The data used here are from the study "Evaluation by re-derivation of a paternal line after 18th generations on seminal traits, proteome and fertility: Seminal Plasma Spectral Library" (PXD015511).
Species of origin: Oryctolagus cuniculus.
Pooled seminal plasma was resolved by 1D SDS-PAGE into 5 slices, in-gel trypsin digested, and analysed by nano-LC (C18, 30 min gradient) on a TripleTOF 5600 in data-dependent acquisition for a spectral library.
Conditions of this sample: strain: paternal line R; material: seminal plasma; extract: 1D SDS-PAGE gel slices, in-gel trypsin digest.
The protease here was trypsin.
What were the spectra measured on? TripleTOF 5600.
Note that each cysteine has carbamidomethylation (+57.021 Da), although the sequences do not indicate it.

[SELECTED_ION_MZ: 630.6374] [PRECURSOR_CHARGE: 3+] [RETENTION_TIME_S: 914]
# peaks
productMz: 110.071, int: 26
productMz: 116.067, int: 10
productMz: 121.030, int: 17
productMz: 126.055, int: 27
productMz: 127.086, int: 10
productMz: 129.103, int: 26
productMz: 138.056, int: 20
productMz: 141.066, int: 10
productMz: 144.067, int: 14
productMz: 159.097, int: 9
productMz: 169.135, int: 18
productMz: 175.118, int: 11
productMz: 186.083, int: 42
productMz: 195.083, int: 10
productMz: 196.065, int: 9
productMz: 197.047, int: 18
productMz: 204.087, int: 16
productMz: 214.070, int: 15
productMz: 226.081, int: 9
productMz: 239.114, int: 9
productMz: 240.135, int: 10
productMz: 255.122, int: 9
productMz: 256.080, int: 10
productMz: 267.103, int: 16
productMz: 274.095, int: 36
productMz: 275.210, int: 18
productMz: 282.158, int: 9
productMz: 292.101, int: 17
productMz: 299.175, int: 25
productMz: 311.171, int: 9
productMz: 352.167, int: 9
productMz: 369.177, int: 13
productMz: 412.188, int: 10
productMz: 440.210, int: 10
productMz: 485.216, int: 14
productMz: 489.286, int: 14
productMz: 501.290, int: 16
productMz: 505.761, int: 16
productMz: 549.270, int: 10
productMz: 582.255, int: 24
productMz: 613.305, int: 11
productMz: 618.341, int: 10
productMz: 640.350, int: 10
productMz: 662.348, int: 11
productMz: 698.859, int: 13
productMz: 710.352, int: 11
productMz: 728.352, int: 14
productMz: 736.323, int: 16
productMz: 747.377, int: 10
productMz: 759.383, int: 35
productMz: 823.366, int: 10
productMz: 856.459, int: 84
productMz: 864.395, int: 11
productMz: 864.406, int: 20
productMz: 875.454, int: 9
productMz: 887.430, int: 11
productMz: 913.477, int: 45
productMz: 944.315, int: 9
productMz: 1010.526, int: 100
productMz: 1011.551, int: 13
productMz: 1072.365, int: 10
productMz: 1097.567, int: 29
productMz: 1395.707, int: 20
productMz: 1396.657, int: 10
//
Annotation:
* 275.210 = y2
* 662.348 = y6
* 856.459 = y8
* 913.477 = y9
* 1010.526 = y10
* 505.761 = y10++
* 1097.567 = y11
* 299.175 = b3
* 129.103 = y1-H2O
* 369.177 = b4-NH3
* 138.056 = ox HexNAc fragment
* 144.067 = ox HexNAc fragment
* 204.087 = ox HexNAc
* 274.095 = ox NeuAc-H2O
* 292.101 = ox NeuAc
* 1395.707 = Y0
* 582.255 = internal-PPGQSD
Leading candidate: NALSPGPPGQSDKK with O-linked sugar of composition HexNAc1NeuAc1 (+494.175 Da) (unlocalised)
Assignment confidence: 90%
Not ruled out: nothing close